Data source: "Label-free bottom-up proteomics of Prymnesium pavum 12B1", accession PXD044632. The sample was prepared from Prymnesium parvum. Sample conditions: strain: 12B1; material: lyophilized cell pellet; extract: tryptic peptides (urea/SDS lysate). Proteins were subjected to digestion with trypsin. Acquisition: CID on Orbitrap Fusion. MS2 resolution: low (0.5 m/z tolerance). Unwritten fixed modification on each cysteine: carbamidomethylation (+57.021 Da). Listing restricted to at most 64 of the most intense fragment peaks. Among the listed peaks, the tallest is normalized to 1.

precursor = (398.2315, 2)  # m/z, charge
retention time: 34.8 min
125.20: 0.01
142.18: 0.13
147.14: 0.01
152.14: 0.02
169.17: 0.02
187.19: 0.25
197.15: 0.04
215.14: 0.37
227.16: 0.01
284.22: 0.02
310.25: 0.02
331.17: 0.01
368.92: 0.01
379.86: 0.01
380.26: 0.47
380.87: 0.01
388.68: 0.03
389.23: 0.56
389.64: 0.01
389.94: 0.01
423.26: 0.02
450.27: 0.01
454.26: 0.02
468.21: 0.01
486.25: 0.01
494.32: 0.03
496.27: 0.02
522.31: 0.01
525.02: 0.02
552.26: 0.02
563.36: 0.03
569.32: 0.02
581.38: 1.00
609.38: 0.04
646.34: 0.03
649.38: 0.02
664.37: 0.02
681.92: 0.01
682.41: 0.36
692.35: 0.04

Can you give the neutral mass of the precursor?
The neutral mass is 794.448 Da, from (m/z − 1.00728) × 2.

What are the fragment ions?
a2 187.19
b2-H2O 197.15
b2 215.14
b3-H2O 284.22
y2 310.25
precursor-H2O^2 389.23
y4 494.32
y5-H2O 563.36
y5 581.38
y6-H2O 664.37
y6 682.41

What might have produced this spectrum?
ITSALYK (confident, 99%)

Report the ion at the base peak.
The m/z 581.38 peak is y5, meaning the last 5 residues (SALYK), charge 1+.